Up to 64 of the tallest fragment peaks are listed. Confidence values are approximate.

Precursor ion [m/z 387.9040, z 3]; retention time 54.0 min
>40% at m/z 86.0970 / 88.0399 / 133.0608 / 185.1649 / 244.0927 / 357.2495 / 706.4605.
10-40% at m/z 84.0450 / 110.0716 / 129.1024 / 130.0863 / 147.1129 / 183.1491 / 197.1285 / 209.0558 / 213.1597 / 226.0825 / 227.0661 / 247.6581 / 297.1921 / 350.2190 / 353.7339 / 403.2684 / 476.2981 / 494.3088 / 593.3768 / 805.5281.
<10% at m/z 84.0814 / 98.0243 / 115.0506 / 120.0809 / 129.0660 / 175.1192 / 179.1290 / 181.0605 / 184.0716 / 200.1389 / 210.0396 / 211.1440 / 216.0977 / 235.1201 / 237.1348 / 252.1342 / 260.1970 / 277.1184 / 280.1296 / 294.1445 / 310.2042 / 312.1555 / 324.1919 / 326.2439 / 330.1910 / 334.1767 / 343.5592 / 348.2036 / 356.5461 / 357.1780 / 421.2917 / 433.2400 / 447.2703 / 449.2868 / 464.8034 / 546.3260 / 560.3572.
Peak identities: {"147.1129": "y1", "260.1970": "y2", "357.2495": "y3", "179.1290": "y3++", "494.3088": "y4", "247.6581": "y4++", "593.3768": "y5", "297.1921": "y5++", "706.4605": "y6", "353.7339": "y6++", "805.5281": "y7", "403.2684": "y7++", "244.0927": "b2", "357.1780": "b3", "129.1024": "y1-H2O", "130.0863": "y1-NH3", "476.2981": "y4-H2O", "226.0825": "b2-H2O", "227.0661": "b2-NH3", "88.0399": "a1", "216.0977": "a2", "183.1491": "PI-CO internal", "185.1649": "IV-CO internal", "211.1440": "PI internal", "213.1597": "IV internal", "235.1201": "HP internal", "237.1348": "VH internal", "326.2439": "IVL internal", "348.2036": "HPI internal", "350.2190": "LVH internal", "447.2703": "LVHP internal", "449.2868": "VLVH internal", "84.0450": "Imm-Q-NH3", "84.0814": "Imm-K-NH3", "86.0970": "Imm-L/I", "110.0716": "Imm-H"}
Candidate: DQIVLVHPIK
Match probability: 99%
Formula: C54H92N14O14 | Theoretical neutral mass: 1160.6917 Da | Mass error: -1.4 ppm | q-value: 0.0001 | Neutral mass: 1160.690 Da | Order not shown by the fragments: D1-Q2

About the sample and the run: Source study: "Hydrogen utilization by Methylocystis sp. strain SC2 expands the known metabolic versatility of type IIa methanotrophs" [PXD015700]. Source organism: Methylocystis hydrogenophila. Sample details: strain: SC2; material: cells. The digest was prepared with trypsin. Run on Q Exactive.